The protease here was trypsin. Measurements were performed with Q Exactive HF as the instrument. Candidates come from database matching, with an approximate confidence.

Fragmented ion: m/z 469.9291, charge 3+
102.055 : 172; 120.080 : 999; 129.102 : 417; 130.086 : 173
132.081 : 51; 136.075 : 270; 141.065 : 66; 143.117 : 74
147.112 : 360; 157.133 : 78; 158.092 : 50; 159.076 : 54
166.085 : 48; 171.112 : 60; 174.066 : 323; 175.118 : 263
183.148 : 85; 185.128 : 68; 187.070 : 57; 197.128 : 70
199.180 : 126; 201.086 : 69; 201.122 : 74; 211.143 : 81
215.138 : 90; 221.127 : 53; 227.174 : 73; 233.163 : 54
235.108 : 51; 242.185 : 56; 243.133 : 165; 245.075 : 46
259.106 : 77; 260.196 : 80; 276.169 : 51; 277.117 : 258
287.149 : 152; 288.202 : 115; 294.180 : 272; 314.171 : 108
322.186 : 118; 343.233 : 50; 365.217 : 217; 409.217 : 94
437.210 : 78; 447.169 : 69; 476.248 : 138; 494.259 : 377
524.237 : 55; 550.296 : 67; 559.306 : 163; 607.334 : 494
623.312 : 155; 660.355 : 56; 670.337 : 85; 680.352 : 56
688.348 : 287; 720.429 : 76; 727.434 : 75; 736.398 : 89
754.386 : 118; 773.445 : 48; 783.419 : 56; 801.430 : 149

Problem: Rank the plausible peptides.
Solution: KLTTDELIEAFK (0.99)

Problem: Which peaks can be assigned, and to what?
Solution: 102.055 [imm(E)] | 120.080 [imm(F)] | 129.102 [y1-18] | 130.086 [y1-17] | 147.112 [y1] | 197.128 [int LT-18] | 199.180 [int LI-28] | 201.086 [int EA] | 215.138 [int LT] | 227.174 [int LI] | 242.185 [b2] | 243.133 [int EL] | 245.075 [int DE] | 276.169 [y2-18] | 294.180 [y2] | 314.171 [int IEA] | 343.233 [b3] | 365.217 [y3] | 447.169 [int TTDE] | 476.248 [y4-18] | 494.259 [y4] | 559.306 [b5] | 660.355 [a6] | 670.337 [b6-18] | 688.348 [b6] | 720.429 [y6] | 783.419 [b7-18] | 801.430 [b7]

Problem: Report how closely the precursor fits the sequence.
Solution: The theoretical m/z is 469.9292, which gives an error of -0.2 ppm.

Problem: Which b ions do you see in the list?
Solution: b2, b3, b5, b6 and b7.